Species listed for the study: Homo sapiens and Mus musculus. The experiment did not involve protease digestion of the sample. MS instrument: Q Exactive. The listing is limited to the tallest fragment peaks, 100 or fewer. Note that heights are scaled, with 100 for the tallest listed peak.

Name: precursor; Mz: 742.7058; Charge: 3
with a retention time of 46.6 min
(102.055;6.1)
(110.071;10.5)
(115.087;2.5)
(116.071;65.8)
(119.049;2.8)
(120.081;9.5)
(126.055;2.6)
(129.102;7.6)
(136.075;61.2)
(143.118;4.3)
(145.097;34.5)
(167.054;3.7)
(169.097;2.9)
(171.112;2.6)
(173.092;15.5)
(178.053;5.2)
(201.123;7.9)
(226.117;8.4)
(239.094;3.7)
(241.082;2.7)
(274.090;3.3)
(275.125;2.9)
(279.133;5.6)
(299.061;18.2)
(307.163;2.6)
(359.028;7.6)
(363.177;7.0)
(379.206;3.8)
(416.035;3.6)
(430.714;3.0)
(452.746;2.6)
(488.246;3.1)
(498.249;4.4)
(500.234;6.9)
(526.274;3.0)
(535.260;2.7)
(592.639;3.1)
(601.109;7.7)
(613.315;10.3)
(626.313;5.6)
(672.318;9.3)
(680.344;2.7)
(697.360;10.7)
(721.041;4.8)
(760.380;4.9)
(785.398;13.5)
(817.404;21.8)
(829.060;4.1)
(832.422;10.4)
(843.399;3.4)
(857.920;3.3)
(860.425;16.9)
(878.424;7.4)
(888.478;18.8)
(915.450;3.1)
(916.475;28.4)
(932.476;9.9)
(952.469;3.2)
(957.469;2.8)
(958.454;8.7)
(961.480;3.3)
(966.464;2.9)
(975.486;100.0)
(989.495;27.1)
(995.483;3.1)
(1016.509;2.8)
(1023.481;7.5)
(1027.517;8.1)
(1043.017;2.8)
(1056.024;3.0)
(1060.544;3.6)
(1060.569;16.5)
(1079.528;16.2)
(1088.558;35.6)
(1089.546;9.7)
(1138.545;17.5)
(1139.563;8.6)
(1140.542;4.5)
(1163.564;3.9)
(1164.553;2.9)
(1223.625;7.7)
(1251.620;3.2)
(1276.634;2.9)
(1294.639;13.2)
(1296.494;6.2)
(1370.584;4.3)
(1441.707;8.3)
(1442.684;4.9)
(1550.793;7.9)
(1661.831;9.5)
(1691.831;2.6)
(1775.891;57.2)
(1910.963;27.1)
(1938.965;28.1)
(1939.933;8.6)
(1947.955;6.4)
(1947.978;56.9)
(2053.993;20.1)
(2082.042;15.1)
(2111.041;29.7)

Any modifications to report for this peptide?
None.

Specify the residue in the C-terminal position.
That is proline (P).

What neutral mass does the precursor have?
Mass (neutral) 2225.096 Da, computed as (m/z − 1.00728) × 3.

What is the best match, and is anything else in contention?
{"TAPQHHLFGVYPSRLENYP": "firm"}

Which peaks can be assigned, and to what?
immonium E (102.055) | immonium H (110.071) | y1 (116.071) | immonium F (120.081) | immonium Y (136.075) | a2 (145.097) | internal-AP (169.097) | b2 (173.092) | internal-PQ (226.117) | internal-HH (275.125) | y2 (279.133) | internal-PQH (363.177) | y7-H2O²⁺ (430.714) | y8²⁺ (488.246) | internal-PQHH (500.234) | b5 (535.260) | internal-PQHHL (613.315) | b11²⁺ (626.313) | b6 (672.318) | internal-PSRLEN (697.360) | b7 (785.398) | y7-H2O (860.425) | b8-NH3 (915.450) | b8 (932.476) | y8-H2O (957.469) | y8-NH3 (958.454) | y8 (975.486) | b9 (989.495) | y17²⁺ (1027.517) | b18²⁺ (1056.024) | a10 (1060.569) | b10 (1088.558) | y9 (1138.545) | a11 (1223.625) | b11 (1251.620) | y11-H2O (1276.634) | y11 (1294.639) | y12 (1441.707) | y16-H2O (1938.965) | y16-NH3 (1939.933) | b17 (1947.978) | b18 (2111.041)

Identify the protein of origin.
Pappalysin 2 (Pappa2, E9PZ87, Mus musculus), residues 61 to 79.